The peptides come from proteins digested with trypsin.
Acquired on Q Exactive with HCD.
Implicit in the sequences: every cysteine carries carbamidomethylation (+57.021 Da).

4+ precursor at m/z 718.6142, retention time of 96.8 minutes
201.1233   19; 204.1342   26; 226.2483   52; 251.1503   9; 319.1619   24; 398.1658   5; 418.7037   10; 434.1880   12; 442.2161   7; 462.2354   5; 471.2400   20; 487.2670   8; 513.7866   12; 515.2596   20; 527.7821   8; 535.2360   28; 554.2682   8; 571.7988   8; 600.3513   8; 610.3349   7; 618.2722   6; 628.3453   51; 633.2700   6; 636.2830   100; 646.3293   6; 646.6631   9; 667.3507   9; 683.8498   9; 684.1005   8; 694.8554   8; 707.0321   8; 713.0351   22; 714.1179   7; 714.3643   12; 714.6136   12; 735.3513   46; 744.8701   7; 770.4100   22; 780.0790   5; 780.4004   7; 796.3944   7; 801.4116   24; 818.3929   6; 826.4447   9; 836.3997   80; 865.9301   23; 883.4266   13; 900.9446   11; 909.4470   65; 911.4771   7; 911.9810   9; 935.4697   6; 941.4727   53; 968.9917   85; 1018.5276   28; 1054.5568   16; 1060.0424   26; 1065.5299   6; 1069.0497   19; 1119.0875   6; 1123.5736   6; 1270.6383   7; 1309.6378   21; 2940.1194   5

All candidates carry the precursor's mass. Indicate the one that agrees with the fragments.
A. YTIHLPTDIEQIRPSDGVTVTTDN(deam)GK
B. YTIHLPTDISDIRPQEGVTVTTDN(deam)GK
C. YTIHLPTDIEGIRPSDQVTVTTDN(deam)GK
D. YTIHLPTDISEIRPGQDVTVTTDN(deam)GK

YTIHLPTDISEIRPGQDVTVTTDN(deam)GK, option D. For the b and y ions, the match counts are 23 for A, 23 for B, 22 for C and 28 for D.

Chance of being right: 99%
Fragment assignments: 204.1342: y2, 319.1619: y3, 434.1880: y4, 535.2360: y5, 636.2830: y6, 735.3513: y7, 836.3997: y8, 418.7037: y8++, 935.4697: y9, 744.8701: y14++, 801.4116: y15++, 865.9301: y16++, 909.4470: y17++, 515.2596: b4, 628.3453: b5, 826.4447: b7, 941.4727: b8, 471.2400: b8++, 1054.5568: b9, 527.7821: b9++, 1270.6383: b11, 770.4100: b13++, 911.4771: b16++, 968.9917: b17++, 646.3293: b17+++, 1018.5276: b18++, 1069.0497: b19++, 713.0351: b19+++, 618.2722: y6-H2O, 818.3929: y8-H2O, 610.3349: b5-H2O, 462.2354: b8-H2O++, 1123.5736: b10-H2O, 1060.0424: b19-H2O++, 487.2670: a4, 600.3513: a5, 714.1179: prec-H2O++++, 714.3643: prec-NH3++++, 201.1233: internal IS, 251.1503: internal IH, 398.1658: internal PGQD, 646.6631: b17+++ M+1, 714.6136: prec-NH3++++ M+1, 911.9810: b16++ M+1